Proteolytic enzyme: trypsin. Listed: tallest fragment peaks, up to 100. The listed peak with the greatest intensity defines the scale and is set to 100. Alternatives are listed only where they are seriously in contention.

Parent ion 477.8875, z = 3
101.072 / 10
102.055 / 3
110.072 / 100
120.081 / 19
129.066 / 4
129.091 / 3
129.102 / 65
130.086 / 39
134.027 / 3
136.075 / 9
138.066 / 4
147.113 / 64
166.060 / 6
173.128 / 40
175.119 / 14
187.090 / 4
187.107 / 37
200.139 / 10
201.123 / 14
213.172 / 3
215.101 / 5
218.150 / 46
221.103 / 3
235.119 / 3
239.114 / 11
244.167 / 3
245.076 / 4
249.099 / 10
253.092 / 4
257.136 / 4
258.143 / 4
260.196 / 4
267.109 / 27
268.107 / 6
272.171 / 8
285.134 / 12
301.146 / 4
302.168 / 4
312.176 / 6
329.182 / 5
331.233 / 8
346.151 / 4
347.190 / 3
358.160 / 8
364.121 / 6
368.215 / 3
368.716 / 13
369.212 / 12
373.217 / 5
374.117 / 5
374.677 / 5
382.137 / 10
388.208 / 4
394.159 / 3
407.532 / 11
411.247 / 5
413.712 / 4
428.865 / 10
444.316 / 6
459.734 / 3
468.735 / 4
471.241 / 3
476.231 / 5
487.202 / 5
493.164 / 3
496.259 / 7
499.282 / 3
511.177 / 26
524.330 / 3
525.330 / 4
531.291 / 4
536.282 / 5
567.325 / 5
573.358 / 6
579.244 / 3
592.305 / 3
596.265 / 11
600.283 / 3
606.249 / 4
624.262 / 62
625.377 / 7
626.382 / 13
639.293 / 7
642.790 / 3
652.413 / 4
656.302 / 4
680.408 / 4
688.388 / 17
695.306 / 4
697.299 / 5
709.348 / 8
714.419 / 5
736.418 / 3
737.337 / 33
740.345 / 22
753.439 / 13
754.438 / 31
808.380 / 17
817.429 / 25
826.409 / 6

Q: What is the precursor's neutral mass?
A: With 1.00728 as the proton mass, (m/z − 1.00728) × 3 = 1430.641 Da.

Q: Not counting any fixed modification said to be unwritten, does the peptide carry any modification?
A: Yes, oxidation on M8.

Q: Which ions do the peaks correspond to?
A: 147.113 -> y1+ +K, 656.302 -> y5+, 642.790 -> y10++, 428.865 -> y10+++, 285.134 -> b2+ +FH, 639.293 -> b5+ +EQP, 129.102 -> y1-H2O+, 130.086 -> y1-NH3+, 592.305 -> y5-CH4SO+, 257.136 -> a2+, 101.072 -> immonium Q, 102.055 -> immonium E, 110.072 -> immonium H, 120.081 -> immonium F

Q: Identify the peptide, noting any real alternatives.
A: {"FHEQPHFM(ox)NTK": 0.85}
Looks chimeric with: HEDELLAK, charge 2, m/z 477.75; its peaks: 218.150 -> y2+, 267.109 -> b2+, 331.233 -> y3+, 382.137 -> b3+, 444.316 -> y4+, 511.177 -> b4+, 573.358 -> y5+, 624.262 -> b5+, 688.388 -> y6+, 808.380 -> b7+, 817.429 -> y7+